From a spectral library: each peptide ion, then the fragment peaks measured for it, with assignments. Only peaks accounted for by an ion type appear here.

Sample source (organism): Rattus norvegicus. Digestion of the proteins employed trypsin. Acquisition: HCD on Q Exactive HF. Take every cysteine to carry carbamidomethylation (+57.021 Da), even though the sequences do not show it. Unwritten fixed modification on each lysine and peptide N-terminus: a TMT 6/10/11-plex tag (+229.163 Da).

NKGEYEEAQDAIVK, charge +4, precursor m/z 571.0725
101.07 18 immonium Q
102.06 11 immonium E
136.08 20 immonium Y
230.17 30 cleaved tag
376.28 100 y(1)
444.27 13 b(4)++
475.35 78 y(2)
525.80 14 b(5)++
588.43 21 y(3)
590.33 27 b(6)++
654.85 59 b(7)++
690.37 29 b(8)++
754.40 10 b(9)++
811.91 48 b(10)++
847.43 15 b(11)++
Estimated probability: 99%

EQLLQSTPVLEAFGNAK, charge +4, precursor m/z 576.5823
101.07 15 immonium Q
102.06 14 immonium E
120.08 77 immonium F
169.13 16 internal PV-CO
197.13 22 internal PV
230.17 34 cleaved tag
310.21 9 internal PVL
376.28 100 y(1)
439.26 9 internal PVLE
447.31 32 y(2)
487.27 23 b(2)
510.30 8 internal PVLEA
561.36 15 y(3)
600.36 57 b(3)
618.38 33 y(4)
713.44 31 b(4)
765.43 22 y(5)
836.49 12 y(6)
841.50 11 b(5)
910.51 7 b(6)-H2O
965.52 7 y(7)
1011.56 5 b(7)-H2O
1029.57 7 b(7)
1078.61 6 y(8)
Estimated probability: 99%